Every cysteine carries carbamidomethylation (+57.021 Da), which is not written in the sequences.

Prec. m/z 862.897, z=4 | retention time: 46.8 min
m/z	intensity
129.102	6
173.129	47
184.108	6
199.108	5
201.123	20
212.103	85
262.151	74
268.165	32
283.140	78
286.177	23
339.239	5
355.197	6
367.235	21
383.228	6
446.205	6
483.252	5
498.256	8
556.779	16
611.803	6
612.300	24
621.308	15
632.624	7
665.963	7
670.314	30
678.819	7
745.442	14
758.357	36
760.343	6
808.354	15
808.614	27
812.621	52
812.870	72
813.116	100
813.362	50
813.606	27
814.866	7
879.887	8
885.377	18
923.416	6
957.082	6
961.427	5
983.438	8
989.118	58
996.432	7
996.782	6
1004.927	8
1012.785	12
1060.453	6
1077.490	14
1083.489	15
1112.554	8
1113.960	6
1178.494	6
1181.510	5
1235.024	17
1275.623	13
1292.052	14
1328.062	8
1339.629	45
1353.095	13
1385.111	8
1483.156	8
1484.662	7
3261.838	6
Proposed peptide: SLPNAPTLADLEDDTHEASDDQ[Deamidated]PEKPHFDSR - leaning; else SLPNAPTLADLEDDTHEASDDQPEKPHFDSR at M+1 - doubtful
Measured neutral mass: 3447.559 Da
Peaks accounted for (first sequence): a2 at 173.129, b2 at 201.123, y2 at 262.151, int(TLA-18) at 268.165, int(PNA) at 283.140, int(TLA) at 286.177, int(PEK) at 355.197, int(APTL) at 383.228, b5 at 483.252, int(PTLAD) at 498.256, y9^2 at 556.779, y10-18^2 at 612.300, y10^2 at 621.308, y11^2 at 678.819, y6 at 758.357, y15^2 at 879.887, y24^3 at 923.416, y25^3 at 957.082, y29^3 at 1083.489, y9 at 1112.554, y19^2 at 1113.960, y20^2 at 1178.494, y21^2 at 1235.024, y23^2 at 1328.062

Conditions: In terms of species, the sample is from Homo sapiens. Fragmentation mode: HCD.